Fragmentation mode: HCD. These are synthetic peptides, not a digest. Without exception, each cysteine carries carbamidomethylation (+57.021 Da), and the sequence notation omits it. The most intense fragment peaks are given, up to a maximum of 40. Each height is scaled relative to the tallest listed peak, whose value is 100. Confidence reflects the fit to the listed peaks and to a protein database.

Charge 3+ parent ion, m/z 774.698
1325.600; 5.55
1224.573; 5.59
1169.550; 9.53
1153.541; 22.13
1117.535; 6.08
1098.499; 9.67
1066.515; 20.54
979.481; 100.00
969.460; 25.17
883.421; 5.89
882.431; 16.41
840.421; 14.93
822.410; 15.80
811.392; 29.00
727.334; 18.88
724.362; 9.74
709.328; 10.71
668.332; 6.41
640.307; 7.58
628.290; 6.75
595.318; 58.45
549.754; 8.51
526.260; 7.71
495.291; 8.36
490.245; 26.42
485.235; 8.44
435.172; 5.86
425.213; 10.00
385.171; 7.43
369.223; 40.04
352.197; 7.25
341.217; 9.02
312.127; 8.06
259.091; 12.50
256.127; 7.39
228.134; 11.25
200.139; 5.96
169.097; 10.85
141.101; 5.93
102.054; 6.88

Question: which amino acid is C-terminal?
That is arginine (R).

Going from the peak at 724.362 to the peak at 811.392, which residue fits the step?
The gap is 87.030, which matches serine (S), residue mass 87.032.

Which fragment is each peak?
369.223 [y3], 595.318 [y5], 724.362 [y6], 811.392 [y7], 882.431 [y8], 979.481 [y9], 490.245 [y9^2+], 1066.515 [y10], 1153.541 [y11], 1224.573 [y12], 312.127 [b3], 425.213 [b4], 526.260 [b5], 640.307 [b6], 727.334 [b7], 840.421 [b8], 969.460 [b9], 485.235 [b9^2+], 1098.499 [b10], 549.754 [b10^2+], 1169.550 [b11], 352.197 [y3-NH3], 709.328 [b7-H2O], 822.410 [b8-H2O], 1325.600 [b13-H2O], 141.101 [internal PA-CO], 169.097 [internal PA], 256.127 [internal SPA], 259.091 [internal EE], 385.171 [internal PASE], 102.054 [E immonium]

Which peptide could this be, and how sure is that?
SSHLTNSIEEASSPASEPEPPR
Certainty: confident

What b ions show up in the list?
b3, b4, b5, b6, b7, b8, b9, b10 and b11.

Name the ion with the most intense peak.
m/z 979.481, ion y9, the last 9 residues (PASEPEPPR), charge 1+.